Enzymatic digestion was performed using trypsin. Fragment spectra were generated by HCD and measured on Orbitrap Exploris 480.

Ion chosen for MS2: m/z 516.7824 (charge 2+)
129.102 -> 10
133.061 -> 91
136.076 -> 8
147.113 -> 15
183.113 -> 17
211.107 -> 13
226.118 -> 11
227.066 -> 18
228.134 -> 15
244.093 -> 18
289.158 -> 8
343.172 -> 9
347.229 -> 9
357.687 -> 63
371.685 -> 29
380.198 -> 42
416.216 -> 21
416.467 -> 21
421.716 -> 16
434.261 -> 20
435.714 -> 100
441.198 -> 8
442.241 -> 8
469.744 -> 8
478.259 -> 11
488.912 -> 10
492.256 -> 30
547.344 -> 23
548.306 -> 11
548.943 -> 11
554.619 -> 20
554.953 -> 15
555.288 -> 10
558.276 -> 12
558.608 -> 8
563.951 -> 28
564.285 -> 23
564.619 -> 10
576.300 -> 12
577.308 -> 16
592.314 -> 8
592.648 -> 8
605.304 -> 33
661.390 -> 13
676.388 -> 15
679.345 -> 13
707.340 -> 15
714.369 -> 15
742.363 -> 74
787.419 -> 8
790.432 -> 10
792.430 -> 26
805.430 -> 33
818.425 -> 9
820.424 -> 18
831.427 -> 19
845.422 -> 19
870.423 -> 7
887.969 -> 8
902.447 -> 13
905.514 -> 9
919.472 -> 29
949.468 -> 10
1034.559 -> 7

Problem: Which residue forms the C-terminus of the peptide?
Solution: K = lysine.

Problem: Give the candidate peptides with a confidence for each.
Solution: LNEELSSIK, 99%

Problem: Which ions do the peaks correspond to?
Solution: 147.113 [y1], 347.229 [y3], 434.261 [y4], 547.344 [y5], 676.388 [y6], 805.430 [y7], 919.472 [y8], 228.134 [b2], 129.102 [y1-H2O], 787.419 [y7-H2O], 902.447 [y8-NH3], 211.107 [b2-NH3]

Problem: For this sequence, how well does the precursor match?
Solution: The expected m/z is 516.7822, making the error +0.3 ppm.

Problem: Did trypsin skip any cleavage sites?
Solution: No missed sites.

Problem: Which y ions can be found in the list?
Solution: y1, y3, y4, y5, y6, y7 and y8.

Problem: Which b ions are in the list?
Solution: b2.